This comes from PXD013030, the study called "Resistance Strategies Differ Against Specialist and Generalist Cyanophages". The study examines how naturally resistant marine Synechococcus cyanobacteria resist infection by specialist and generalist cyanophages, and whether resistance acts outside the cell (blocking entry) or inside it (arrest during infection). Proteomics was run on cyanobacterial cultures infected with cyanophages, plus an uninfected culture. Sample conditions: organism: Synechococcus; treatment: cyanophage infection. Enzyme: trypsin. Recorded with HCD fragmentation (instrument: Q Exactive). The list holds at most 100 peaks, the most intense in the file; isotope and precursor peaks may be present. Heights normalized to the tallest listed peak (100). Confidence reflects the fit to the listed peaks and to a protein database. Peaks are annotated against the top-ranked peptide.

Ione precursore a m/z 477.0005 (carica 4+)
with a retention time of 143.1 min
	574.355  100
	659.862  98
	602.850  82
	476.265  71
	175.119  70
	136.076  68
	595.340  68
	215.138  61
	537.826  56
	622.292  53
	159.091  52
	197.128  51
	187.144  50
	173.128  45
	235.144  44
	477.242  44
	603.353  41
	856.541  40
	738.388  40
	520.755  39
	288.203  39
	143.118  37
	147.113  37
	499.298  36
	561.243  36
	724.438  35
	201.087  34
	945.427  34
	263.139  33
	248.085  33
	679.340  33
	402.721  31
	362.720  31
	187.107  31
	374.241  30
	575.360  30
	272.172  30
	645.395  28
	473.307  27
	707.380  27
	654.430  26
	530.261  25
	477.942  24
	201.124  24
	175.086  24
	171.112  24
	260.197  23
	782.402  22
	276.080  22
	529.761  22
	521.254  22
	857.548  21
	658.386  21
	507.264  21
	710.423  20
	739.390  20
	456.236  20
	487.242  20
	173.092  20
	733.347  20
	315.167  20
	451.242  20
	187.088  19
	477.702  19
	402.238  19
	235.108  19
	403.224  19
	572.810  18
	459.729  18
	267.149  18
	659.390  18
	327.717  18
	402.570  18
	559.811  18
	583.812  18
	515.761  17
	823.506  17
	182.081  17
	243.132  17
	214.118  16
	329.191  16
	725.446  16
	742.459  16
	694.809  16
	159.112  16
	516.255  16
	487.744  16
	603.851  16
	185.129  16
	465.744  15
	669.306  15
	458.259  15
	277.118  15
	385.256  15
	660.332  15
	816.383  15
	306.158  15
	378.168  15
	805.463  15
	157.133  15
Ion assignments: y1 +K = 147.11 | y2 +I = 260.20 | y3 +N = 374.24 | y4 +V = 473.31 | y5 +T = 574.36 | y6 +A = 645.40 | b1 +(cam)-L = 171.11 | b8 = 816.38 | y7-H2O = 724.44 | y7-H2O++ = 362.72 | a1 = 143.12 | y5 iso1 = 575.36 | y7-H2O iso1 = 725.45
Likeliest peptide: (cam)-LGTDAGMLAFEPATVNIK - 0.50; LGTDAGM(cam)LAFEPATVNIK - 0.10; LGTD(cam)AGMLAFEPATVNIK - 0.05
The doubt is over which residue is modified.
Observed mass: 1903.973 Da